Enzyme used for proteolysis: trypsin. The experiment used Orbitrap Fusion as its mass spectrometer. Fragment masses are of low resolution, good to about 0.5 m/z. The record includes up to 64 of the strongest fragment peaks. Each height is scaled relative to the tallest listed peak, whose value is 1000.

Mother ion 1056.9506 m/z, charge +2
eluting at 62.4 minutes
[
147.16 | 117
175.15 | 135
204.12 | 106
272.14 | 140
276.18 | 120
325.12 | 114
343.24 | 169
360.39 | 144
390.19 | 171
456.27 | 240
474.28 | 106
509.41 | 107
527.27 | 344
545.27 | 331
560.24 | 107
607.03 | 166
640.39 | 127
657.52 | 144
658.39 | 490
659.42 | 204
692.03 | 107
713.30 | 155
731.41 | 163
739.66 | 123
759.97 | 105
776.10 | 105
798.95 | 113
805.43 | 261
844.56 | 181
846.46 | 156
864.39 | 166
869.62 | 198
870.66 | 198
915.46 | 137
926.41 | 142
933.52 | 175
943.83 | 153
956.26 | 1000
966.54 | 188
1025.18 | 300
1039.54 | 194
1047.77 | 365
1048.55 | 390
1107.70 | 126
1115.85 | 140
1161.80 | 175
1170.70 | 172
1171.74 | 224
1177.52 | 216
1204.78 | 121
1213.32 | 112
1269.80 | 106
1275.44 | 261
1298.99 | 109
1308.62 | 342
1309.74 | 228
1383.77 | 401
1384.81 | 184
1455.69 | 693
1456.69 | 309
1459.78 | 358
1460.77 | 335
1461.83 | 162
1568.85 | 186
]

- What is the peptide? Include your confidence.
  SDPSSAIFMEDEEADVNEK - 98%

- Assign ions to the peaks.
  147.16 (y1) | 175.15 (a2) | 272.14 (a3) | 276.18 (y2) | 390.19 (y3) | 456.27 (b5-H2O) | 474.28 (b5) | 527.27 (b6-H2O) | 545.27 (b6) | 640.39 (b7-H2O) | 658.39 (b7) | 659.42 (b7 isotope) | 776.10 (y13-H2O++) | 805.43 (b8) | 915.46 (y8-H2O) | 933.52 (y8) | 956.26 (y17++) | 1047.77 (p-H2O++) | 1048.55 (y9) | 1177.52 (y10) | 1308.62 (y11) | 1309.74 (y11 isotope) | 1455.69 (y12) | 1456.69 (y12 isotope) | 1568.85 (y13)